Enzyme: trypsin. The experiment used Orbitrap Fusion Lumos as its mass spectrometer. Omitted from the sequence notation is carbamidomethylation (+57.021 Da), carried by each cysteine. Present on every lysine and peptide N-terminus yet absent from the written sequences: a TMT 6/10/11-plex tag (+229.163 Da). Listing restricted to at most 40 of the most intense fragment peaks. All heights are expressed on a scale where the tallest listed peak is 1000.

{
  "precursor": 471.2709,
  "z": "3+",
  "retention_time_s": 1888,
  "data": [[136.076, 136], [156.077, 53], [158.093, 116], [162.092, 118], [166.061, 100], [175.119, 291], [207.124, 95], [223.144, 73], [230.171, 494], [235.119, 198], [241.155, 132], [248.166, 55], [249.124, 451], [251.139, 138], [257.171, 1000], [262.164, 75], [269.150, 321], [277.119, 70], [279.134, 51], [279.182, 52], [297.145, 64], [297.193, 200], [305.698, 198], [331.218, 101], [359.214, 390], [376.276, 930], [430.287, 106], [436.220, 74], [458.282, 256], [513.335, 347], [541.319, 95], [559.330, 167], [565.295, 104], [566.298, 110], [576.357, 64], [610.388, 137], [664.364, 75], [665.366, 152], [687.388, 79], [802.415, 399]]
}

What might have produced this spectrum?
EVTQDPHK
Reliability: firm, 99%

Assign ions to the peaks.
internal PH-CO: 207.124
intact tag: 230.171
internal PH: 235.119
y2++: 257.171
y3++: 305.698
a1: 331.218
b1: 359.214
y1: 376.276
a2: 430.287
b2: 458.282
y2: 513.335
b3-H2O: 541.319
b3: 559.330
y3: 610.388
b4: 687.388
b5: 802.415